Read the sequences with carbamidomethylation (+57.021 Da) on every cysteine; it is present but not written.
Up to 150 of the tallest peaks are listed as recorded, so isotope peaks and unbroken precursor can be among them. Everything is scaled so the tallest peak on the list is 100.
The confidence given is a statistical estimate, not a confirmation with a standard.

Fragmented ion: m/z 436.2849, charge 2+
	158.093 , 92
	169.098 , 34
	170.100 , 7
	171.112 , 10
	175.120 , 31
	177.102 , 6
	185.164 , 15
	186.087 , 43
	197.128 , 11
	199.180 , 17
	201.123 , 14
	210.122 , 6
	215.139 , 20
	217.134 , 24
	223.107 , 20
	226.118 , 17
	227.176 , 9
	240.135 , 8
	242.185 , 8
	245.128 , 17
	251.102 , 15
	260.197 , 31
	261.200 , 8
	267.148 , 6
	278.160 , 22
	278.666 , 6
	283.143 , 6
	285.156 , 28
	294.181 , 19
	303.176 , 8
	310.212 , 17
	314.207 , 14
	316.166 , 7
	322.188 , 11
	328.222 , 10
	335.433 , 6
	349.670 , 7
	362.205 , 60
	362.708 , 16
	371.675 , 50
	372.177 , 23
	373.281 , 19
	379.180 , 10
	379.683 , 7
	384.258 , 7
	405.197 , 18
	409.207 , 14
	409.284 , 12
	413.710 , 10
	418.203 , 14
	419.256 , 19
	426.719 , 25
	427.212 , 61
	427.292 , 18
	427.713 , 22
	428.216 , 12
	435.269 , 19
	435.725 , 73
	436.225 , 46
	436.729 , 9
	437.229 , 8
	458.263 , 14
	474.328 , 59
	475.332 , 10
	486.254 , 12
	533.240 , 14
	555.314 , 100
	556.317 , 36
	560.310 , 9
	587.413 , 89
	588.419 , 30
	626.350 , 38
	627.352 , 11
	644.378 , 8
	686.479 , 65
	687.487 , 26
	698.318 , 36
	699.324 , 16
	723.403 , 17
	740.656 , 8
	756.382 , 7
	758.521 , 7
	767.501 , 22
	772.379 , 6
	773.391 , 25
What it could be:
- NAVITLLK: 0.99
Mods: none
Matched intensity: 31%
Backbone bonds with an ion: 5 of 7
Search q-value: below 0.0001
Neutral mass: 870.555 Da
Order taken from the database: N1-A2, L7-K8
Peak labels: 260.197: y2, 373.281: y3, 474.328: y4, 587.413: y5, 686.479: y6, 186.087: b2, 285.156: b3, 242.185: y2-H2O, 267.148: b3-H2O, 158.093: a2, 310.212: int ITL-H2O, 314.207: int VIT, 328.222: int ITL, 427.292: int VITL, 261.200: y2 isotope, 475.332: y4 isotope, 588.419: y5 isotope, 687.487: y6 isotope

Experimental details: The sample was sourced from Aquifex aeolicus. Sample details: strain: VF5; material: cells; medium: SME mineral medium with thiosulfate under H2/CO2; time: late exponential phase; extract: total protein extract (5% SDS), S-Trap digestion. Digestion was done with trypsin. Note that the data were acquired on Q Exactive with HCD fragmentation.